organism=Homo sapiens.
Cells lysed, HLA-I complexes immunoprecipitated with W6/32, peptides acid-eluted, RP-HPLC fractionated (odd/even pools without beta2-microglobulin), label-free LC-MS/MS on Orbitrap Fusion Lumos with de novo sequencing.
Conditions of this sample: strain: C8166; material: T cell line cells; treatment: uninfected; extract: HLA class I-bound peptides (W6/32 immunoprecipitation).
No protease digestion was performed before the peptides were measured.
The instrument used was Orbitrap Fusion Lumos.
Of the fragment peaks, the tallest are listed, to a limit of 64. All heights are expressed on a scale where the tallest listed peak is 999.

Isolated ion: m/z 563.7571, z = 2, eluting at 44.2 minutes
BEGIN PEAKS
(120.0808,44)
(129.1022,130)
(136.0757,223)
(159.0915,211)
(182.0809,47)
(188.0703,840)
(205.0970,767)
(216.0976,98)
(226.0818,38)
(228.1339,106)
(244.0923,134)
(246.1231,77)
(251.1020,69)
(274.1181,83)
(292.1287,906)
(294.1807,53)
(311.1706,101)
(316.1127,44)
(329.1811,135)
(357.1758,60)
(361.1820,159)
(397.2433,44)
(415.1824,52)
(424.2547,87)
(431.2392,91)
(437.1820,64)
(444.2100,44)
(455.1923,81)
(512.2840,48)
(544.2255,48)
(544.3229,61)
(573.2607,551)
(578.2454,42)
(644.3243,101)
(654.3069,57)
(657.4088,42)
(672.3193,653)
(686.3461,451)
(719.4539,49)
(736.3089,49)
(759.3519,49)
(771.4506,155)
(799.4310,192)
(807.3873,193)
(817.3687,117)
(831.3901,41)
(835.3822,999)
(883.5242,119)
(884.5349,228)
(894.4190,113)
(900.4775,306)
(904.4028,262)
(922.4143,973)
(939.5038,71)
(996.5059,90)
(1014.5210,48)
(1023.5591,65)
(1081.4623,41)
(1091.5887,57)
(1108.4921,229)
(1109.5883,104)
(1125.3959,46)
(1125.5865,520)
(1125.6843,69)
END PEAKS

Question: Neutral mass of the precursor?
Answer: Applying (m/z − 1.00728) × 2 yields 1125.500 Da.

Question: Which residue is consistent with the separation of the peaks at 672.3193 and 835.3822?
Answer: The step is 163.0629; tyrosine (Y) has residue mass 163.0633 and matches it.

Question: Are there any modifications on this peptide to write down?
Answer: Negative.

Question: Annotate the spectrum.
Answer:
immonium Y	136.0757
immonium W	159.0915
y1	205.0970
int. YS	251.1020
y2-18	274.1181
y2	292.1287
int. EGE	316.1127
int. GEEV	415.1824
y3-18	437.1820
b4	444.2100
y3	455.1923
a6	644.3243
b6-18	654.3069
b6	672.3193
a7	807.3873
b7-18	817.3687
b7	835.3822
a8	894.4190
b8-18	904.4028
b8	922.4143

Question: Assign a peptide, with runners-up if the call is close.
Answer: KEGEEVYSW (confidence 99%)

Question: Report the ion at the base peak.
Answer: m/z: 835.3822 | Ion: b7 | Description: the first 7 residues (KEGEEVY), charge 1+

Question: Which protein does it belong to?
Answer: Integrator complex subunit 1 (INTS1, Q8N201), residues 1135 to 1143.

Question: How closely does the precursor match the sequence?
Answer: The mass error is +1.6 ppm, as the calculated m/z is 563.7562.

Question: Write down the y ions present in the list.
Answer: y1, y2 and y3.